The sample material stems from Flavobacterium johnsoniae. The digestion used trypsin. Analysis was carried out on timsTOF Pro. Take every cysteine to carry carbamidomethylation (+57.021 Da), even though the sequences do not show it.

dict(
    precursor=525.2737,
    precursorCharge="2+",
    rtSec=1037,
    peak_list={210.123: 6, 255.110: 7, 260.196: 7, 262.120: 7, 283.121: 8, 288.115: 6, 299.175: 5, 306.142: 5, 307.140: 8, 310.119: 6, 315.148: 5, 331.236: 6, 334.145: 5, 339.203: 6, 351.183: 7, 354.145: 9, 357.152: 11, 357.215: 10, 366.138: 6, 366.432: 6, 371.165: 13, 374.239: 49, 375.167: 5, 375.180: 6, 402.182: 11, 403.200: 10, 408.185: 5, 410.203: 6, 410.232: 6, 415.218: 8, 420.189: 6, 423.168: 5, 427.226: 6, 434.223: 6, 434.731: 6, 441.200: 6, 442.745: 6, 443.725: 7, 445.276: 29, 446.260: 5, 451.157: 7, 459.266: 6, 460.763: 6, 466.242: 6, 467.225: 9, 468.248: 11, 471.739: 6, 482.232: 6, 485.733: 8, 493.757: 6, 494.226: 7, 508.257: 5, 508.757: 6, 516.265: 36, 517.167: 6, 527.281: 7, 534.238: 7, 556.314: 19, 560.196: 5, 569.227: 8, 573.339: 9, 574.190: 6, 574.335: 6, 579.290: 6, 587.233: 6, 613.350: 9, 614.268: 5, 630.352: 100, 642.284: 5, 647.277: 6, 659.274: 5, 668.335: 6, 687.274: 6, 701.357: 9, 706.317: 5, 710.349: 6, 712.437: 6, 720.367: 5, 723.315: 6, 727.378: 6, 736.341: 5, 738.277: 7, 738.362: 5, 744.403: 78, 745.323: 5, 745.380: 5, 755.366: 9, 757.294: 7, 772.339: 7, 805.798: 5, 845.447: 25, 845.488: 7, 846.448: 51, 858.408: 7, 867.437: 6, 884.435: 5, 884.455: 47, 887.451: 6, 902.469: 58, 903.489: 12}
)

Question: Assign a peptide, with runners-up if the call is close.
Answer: FGTNGQANLK
Confidence: 0.99

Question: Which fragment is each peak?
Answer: 260.196 y2; 306.142 b3; 357.215 y3-17; 371.165 internal-NGQA; 374.239 y3; 402.182 b4-18; 420.189 b4; 427.226 internal-QANL; 445.276 y4; 516.265 precursor-18^2; 556.314 y5-17; 573.339 y5; 630.352 y6; 659.274 b7-17; 727.378 y7-17; 744.403 y7; 772.339 b8-18; 845.447 y8; 884.455 y9-18; 902.469 y9

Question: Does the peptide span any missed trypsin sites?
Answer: The peptide contains none.